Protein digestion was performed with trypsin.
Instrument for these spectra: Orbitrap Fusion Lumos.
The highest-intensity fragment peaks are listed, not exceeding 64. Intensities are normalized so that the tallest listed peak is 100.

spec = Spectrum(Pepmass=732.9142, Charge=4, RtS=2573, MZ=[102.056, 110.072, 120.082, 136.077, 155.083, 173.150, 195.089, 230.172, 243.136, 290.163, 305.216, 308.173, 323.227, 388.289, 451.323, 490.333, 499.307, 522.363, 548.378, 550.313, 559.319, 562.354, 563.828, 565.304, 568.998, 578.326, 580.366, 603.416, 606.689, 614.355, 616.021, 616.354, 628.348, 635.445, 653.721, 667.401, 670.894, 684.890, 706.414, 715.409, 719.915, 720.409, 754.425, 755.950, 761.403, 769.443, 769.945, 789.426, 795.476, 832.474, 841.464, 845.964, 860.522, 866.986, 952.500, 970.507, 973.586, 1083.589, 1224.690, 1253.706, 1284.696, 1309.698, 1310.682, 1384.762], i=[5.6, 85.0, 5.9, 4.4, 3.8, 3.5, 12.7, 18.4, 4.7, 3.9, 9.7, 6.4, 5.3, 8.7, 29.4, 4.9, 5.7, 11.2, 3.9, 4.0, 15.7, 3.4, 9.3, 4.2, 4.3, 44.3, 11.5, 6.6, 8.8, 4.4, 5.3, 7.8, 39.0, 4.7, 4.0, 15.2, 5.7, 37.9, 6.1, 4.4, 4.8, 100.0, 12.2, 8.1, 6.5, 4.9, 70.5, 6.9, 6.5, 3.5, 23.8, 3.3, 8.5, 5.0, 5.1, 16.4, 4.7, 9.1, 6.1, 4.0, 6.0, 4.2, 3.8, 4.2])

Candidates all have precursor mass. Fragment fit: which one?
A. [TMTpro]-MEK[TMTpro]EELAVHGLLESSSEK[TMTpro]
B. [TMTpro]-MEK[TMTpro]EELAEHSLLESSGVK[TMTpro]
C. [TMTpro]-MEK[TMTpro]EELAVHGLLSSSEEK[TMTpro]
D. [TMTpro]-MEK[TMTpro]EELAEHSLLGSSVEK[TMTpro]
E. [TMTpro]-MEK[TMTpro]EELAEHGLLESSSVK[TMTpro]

Pick A, [TMTpro]-MEK[TMTpro]EELAVHGLLESSSEK[TMTpro]. Matched b and y fragment ions: 20 for A, 7 for B, 17 for C, 8 for D and 7 for E.

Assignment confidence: very high, 99%
Peak assignments: 720.409 b7^2+, 110.072 imm H, 769.945 b8^2+, 578.326 b10^3+, 628.348 b5^2+, 684.890 b6^2+, 451.323 y1, 841.464 y5, 970.507 y6, 559.319 b9^3+, 667.401 y3, 195.089 internal-HG, 754.425 y4, 580.366 y2, 305.216 whole tag, 563.828 b4^2+, 1083.589 y7, 616.354 b11^3+ 13C, 308.173 internal-AVH, 499.307 b3^2+, 102.056 imm E, 616.021 b11^3+, 952.500 y6-H2O, 866.986 b10^2+, 243.136 internal-EL, 565.304 b2, 1253.706 y9, 653.721 b12^3+, 562.354 y2-H2O